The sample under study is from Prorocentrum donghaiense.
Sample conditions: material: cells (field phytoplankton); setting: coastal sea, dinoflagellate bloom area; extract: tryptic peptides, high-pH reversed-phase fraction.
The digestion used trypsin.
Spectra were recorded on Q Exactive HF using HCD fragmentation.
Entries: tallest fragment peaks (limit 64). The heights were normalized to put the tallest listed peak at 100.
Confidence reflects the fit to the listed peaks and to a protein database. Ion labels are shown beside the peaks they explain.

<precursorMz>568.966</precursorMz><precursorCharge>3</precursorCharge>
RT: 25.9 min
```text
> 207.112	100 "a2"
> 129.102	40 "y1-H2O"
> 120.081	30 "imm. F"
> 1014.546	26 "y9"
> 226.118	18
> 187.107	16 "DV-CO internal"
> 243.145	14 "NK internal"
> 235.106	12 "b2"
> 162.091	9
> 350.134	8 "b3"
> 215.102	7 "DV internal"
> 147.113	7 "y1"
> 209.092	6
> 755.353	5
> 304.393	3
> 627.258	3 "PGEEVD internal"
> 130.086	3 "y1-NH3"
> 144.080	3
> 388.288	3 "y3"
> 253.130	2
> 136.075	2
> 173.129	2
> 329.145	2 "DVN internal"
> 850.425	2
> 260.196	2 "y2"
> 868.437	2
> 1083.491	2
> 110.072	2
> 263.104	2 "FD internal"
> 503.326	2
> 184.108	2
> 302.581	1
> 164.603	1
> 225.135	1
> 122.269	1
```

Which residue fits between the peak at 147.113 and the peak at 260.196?
The gap is 113.083, which matches leucine or isoleucine (L/I), residue mass 113.084.

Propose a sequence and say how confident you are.
SFDVNKPGEEVDKLK - 0.99

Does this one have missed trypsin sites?
1, on the C-terminal side of K13.